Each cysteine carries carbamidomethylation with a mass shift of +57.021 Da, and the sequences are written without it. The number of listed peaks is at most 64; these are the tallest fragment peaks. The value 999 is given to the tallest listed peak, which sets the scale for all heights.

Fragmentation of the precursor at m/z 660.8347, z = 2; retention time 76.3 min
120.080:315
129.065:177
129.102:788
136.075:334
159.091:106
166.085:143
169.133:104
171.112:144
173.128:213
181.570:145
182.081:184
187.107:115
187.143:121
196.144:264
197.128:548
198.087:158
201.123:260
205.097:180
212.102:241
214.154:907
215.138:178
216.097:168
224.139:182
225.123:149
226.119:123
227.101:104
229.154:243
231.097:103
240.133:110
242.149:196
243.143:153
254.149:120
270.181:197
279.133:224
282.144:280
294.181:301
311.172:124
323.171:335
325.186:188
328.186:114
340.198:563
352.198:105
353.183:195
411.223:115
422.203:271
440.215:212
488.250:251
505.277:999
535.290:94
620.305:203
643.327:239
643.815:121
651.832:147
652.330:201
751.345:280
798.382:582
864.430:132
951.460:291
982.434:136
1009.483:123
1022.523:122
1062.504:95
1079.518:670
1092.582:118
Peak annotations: 120.080 [imm F]; 129.065 [internal GA]; 166.085 [y1]; 171.112 [internal IG]; 173.128 [internal SL-CO]; 198.087 [internal GAS-H2O]; 201.123 [internal SL]; 212.102 [internal PN]; 214.154 [a2]; 216.097 [internal GAS]; 224.139 [b2-H2O]; 225.123 [b2-NH3]; 242.149 [b2]; 243.143 [internal NK]; 282.144 [b3-NH3]; 294.181 [y2]; 340.198 [internal PNK]; 352.198 [b4-H2O]; 353.183 [b4-NH3]; 440.215 [b5-NH3]; 488.250 [y4-NH3]; 505.277 [y4]; 620.305 [y5]; 651.832 [p-H2O++]; 652.330 [p-H2O++ isotope]; 751.345 [y6]; 798.382 [b8-H2O]; 864.430 [y7]; 951.460 [y8]; 1009.483 [b10-H2O]; 1079.518 [y10]
First choice: QIGASLMDPNKF
How sure: secure
Lower-ranked matches: none
Modifications: none; Chemical formula: C58H93N15O18S; Precursor error: +0.4 ppm; Cleavages seen: 8 of 11; Species: Homo sapiens; Residues the ladder does not order: Q1-I2, G3-A4, P9-N10

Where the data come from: Derived from Homo sapiens. Sarkosyl-insoluble, pronase-treated TDP-43 filaments dissolved in HFIP, reduced, alkylated, chymotrypsin-digested, STAGE-tip fractionated; nanoLC C18 (HSS T3) on Orbitrap Eclipse, DDA HCD MS2. Digestion protease: chymotrypsin. Recorded with HCD fragmentation (instrument: Orbitrap Eclipse).